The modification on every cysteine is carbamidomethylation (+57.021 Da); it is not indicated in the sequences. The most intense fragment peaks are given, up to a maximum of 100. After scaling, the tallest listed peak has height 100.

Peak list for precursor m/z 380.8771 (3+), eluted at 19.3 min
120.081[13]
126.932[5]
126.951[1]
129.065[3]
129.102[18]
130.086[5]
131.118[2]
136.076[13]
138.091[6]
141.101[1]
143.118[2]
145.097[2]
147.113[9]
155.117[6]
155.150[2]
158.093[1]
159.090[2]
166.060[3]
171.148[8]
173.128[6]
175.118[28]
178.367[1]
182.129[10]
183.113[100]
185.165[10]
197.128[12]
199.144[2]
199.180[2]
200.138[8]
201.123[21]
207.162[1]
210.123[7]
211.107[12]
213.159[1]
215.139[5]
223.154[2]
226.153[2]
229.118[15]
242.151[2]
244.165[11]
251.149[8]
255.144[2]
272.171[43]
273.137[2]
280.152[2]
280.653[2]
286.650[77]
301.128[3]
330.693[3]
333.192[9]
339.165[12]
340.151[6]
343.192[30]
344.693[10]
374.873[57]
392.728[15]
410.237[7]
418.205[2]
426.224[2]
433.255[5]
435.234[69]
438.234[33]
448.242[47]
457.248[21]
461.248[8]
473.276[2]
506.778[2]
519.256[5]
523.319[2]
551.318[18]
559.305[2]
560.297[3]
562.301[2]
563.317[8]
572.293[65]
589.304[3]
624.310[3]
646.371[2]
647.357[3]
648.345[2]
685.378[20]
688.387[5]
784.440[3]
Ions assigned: 175.118 y1 +R, 272.171 y2 +P, 435.234 y3 +Y, 572.293 y4 +H, 286.650 y4++, 685.378 y5 +I, 343.192 y5++, 784.440 y6 +V, 392.728 y6++, 457.248 y7++ +E, 506.778 y8++ +V, 158.093 y1-NH3, 255.144 y2-NH3, 418.205 y3-NH3, 448.242 y7-H2O++, 210.123 b2-H2O, 211.107 b2-NH3, 339.165 b3-H2O, 340.151 b3-NH3, 438.234 b4-H2O, 551.318 b5-H2O, 344.693 b6-H2O++, 426.224 b7-H2O++, 200.138 a2, 374.873 prec-H2O+++, 185.165 internal VI-CO, 201.123 internal VE-CO, 213.159 internal VI, 223.154 internal IH-CO, 229.118 internal VE, 251.149 internal IH, 301.128 internal HY, 136.076 Y immonium
Possible peptides:
1) QVEVIHYPR (99%)
Modified residues: none | Mass error: +0.6 ppm | Intensity explained: 68% | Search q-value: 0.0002 | Neutral mass: 1139.609 Da | Order not shown by the fragments: none

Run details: Proteins were digested with trypsin. Fragmentation technique: HCD.